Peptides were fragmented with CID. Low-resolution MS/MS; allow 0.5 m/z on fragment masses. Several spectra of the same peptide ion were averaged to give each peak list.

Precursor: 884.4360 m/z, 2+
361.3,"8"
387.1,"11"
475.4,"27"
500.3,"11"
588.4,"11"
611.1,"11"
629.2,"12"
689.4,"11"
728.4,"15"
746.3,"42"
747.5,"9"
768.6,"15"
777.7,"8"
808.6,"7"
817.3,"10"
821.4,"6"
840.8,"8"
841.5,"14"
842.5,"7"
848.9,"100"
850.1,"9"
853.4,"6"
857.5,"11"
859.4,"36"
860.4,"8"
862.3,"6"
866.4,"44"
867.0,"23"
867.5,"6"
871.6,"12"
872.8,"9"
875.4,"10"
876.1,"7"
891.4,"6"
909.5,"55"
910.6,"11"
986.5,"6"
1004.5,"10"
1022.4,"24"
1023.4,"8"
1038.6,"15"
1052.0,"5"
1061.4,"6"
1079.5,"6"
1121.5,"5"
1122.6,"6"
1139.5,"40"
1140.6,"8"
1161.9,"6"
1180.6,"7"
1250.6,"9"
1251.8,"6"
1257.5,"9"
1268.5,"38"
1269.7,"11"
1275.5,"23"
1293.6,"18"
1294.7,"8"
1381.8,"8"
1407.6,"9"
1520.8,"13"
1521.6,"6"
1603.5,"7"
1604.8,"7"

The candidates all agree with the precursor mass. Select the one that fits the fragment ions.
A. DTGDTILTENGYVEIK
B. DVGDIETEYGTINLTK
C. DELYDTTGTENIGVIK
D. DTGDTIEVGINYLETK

Which one? B, DVGDIETEYGTINLTK.

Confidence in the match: 0.99
Peak annotations:
361.3: y3
387.1: b4
475.4: y4
500.3: b5
588.4: y5
611.1: b6-H2O
629.2: b6
689.4: y6
728.4: y7-H2O
746.3: y7
768.6: y14-H2O++
777.7: y14++
841.5: b8-H2O
842.5: b8-H2O iso1
859.4: b8
860.4: b8 iso1
875.4: precursor-H2O++
891.4: y8-H2O
909.5: y8
910.6: y8 iso1
1004.5: b9-H2O
1022.4: b9
1023.4: b9 iso1
1038.6: y9
1061.4: b10-H2O
1079.5: b10
1121.5: y10-H2O
1122.6: y10-NH3
1139.5: y10
1140.6: y10 iso1
1180.6: b11
1250.6: y11-H2O
1268.5: y11
1269.7: y11 iso1
1275.5: b12-H2O
1293.6: b12
1294.7: b12 iso1
1381.8: y12
1407.6: b13
1520.8: b14
1604.8: b15-NH3